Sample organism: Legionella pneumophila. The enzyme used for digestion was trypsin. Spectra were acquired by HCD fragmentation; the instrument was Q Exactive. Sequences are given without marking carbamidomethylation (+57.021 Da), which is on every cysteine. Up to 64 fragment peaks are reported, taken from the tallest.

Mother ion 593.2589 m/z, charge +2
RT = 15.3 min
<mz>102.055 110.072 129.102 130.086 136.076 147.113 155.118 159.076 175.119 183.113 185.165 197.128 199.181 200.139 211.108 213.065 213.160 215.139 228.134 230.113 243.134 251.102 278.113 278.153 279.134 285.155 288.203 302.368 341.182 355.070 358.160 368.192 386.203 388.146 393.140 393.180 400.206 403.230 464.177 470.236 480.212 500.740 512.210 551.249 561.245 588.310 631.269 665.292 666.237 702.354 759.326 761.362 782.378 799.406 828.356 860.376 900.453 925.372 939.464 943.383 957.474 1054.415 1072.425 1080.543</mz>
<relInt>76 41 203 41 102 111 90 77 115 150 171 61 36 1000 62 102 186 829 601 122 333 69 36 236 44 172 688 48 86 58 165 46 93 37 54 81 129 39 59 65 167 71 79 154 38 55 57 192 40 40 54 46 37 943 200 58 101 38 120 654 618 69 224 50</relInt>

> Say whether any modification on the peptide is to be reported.
None to report.

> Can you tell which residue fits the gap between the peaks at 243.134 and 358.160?
Delta = 115.026; match: aspartate (D) (residue mass 115.027).

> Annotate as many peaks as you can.
147.11  y1 +K
278.15  y2 +M
393.18  y3 +D
480.21  y4 +S
551.25  y5 +A
665.29  y6 +N
828.36  y7 +Y
943.38  y8 +D
1072.43  y9 +E
243.13  b2 +LE
358.16  b3 +D
129.10  y1-H2O
130.09  y1-NH3
925.37  y8-H2O
1054.42  y9-H2O
215.14  a2
388.15  internal NASD
393.14  internal DYN
464.18  internal DYNA
102.06  imm E
136.08  imm Y

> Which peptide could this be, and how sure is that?
LEDYNASDMK - high, 99%

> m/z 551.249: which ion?
Identity of m/z 551.249: y5 - the last 5 residues (ASDMK), charge 1+.